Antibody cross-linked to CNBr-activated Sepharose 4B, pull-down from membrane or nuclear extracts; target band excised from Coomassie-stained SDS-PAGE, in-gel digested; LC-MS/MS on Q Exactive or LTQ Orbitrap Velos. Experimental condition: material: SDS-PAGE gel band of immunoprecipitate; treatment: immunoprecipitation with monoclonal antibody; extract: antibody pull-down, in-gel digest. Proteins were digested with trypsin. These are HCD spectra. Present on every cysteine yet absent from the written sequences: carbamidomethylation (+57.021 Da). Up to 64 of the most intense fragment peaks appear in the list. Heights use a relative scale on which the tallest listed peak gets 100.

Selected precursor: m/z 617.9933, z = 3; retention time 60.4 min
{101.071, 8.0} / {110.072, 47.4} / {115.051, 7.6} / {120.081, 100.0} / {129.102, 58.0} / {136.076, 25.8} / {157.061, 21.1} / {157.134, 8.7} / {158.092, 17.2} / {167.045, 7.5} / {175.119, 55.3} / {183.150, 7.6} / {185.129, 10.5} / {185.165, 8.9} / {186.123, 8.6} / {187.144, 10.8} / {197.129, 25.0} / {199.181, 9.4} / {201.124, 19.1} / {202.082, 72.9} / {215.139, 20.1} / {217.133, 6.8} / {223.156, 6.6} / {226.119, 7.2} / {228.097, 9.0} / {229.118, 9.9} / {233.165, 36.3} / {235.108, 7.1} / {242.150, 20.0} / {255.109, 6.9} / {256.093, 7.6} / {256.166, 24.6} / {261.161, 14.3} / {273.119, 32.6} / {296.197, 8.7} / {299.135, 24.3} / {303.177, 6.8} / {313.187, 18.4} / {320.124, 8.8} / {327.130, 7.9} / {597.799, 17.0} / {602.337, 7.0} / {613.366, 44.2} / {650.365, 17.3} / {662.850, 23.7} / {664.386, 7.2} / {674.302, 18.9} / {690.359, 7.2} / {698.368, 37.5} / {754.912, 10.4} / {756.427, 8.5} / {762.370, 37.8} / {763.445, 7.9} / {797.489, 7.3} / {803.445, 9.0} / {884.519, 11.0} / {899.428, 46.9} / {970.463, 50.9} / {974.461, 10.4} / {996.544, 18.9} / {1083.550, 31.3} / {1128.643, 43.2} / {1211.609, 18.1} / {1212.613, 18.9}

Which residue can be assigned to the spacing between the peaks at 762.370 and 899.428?
Gap 137.058: histidine (H), residue mass 137.059.

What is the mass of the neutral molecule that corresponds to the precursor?
M = (m/z − 1.00728) × 3 = 1850.958 Da.

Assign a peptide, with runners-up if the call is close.
SNAALALQLAHCWLQR (near certain, 99%)

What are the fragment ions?
175.119 y1; 303.177 y2; 602.337 y4; 762.370 y5; 899.428 y6; 970.463 y7; 1083.550 y8; 1211.609 y9; 662.850 y10++; 698.368 y11++; 754.912 y12++; 202.082 b2; 273.119 b3; 158.092 y1-NH3; 597.799 y9-NH3++; 255.109 b3-H2O; 256.093 b3-NH3; 327.130 b4-NH3; 157.134 int. AL-CO; 185.129 int. AL; 242.150 int. LQ; 256.166 int. AAL; 313.187 int. ALQ; 101.071 Q immonium; 110.072 H immonium; 1212.613 y9 iso1

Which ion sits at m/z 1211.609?
m/z 1211.609 is assigned as y9, that is, the last 9 residues (QLAHCWLQR), charge 1+.